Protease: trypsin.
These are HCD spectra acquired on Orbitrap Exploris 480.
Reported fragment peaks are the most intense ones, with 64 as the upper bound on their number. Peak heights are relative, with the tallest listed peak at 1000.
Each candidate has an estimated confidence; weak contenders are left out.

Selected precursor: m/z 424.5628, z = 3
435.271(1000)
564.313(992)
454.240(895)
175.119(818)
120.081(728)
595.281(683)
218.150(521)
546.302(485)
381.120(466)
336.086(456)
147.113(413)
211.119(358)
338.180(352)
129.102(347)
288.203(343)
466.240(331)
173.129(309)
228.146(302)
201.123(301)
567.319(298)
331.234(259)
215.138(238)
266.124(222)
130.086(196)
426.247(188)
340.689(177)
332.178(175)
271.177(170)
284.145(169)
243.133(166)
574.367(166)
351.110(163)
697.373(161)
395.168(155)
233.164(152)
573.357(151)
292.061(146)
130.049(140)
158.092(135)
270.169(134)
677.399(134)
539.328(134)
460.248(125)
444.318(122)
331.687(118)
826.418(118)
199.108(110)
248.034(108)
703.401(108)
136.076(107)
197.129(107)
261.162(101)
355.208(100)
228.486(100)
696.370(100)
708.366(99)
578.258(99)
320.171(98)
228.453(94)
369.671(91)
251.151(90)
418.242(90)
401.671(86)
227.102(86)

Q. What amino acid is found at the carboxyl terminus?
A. Residue: arginine (R).

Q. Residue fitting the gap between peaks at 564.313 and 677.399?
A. A gap of 113.086 fits leucine or isoleucine (L/I), residue mass 113.084.

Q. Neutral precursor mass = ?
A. 1270.667 Da, from (m/z − 1.00728) × 3.

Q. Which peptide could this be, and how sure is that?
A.
1) SLHQELEFLR [high, 99%]

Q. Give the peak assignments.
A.
435.271 y3
564.313 y4
175.119 y1
120.081 immonium F
595.281 b5
546.302 y4-H2O
338.180 b3
288.203 y2
466.240 b4
173.129 a2
201.123 b2
215.138 internal-EL-CO
266.124 internal-HQ
271.177 y2-NH3
243.133 internal-EL
395.168 internal-HQE
233.164 internal-FL-CO
158.092 y1-NH3
677.399 y5
261.162 internal-FL
708.366 b6
578.258 b5-NH3
320.171 b3-H2O
251.151 internal-LH
418.242 y3-NH3
Further peaks fit a co-eluting peptide: ARPELEELLAK (3+), giving y1 147.113, y2 218.150, b2 228.146, y3 331.234, y4 444.318, b4 454.240, y5 573.357, b6 696.370